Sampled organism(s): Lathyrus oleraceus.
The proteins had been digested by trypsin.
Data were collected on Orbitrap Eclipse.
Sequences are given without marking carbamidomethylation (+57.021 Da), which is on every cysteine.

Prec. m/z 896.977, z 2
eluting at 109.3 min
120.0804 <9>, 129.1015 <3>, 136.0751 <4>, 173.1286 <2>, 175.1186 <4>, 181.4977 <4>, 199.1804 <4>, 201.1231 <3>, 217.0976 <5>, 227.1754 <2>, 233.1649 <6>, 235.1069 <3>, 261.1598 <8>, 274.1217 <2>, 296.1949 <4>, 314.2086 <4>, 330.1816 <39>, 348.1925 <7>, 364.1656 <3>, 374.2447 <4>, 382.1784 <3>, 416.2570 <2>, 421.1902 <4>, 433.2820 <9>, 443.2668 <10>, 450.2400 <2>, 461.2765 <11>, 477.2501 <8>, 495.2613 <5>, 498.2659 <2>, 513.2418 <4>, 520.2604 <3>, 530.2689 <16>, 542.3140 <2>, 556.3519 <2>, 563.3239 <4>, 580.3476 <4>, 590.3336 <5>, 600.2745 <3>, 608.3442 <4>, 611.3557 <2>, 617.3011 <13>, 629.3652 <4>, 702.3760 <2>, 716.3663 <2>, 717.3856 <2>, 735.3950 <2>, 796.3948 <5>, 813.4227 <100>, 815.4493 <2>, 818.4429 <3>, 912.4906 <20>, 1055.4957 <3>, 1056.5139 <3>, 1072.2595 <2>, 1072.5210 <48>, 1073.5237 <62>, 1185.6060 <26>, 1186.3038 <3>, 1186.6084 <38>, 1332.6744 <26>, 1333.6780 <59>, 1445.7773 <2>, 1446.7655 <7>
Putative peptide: FSLIFICVPVSPGNSR
Confidence: 0.99
Calculated monoisotopic mass: 1791.9342 Da
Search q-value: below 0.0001
From protein: Rieske domain-containing protein (KIW84_071846, A0A9D4VJC8)
Protein positions: 332-347
Protein's organism: Pisum sativum
Ions assigned: y8+ (813.4227), y10+ 13C (1073.5237), y10+ (1072.5210), b3-H2O+ (330.1816), y12+ (1332.6744), y11+ (1185.6060), y9+ (912.4906), y5+ (530.2689), y6+ (617.3011), b4+ (461.2765), b4-H2O+ (443.2668), Imm-F (120.0804), a4+ (433.2820), int. IF (261.1598), b3+ (348.1925), int. IF-CO (233.1649), b5-H2O+ (590.3336), y8-NH3+ (796.3948), b2-H2O+ (217.0976), int. LI-CO (199.1804), int. FIC (421.1902), b5+ (608.3442), int. LIF (374.2447), int. SLI (314.2086), a5+ (580.3476), y1+ (175.1186), y5-NH3+ (513.2418), int. VPV (296.1949), y6-NH3+ (600.2745), y10-NH3+ (1055.4957), int. SL (201.1231), b2+ (235.1069), int. FICV (520.2604), int. SL-CO (173.1286), int. IC (274.1217), y7+ (716.3663), int. LI (227.1754)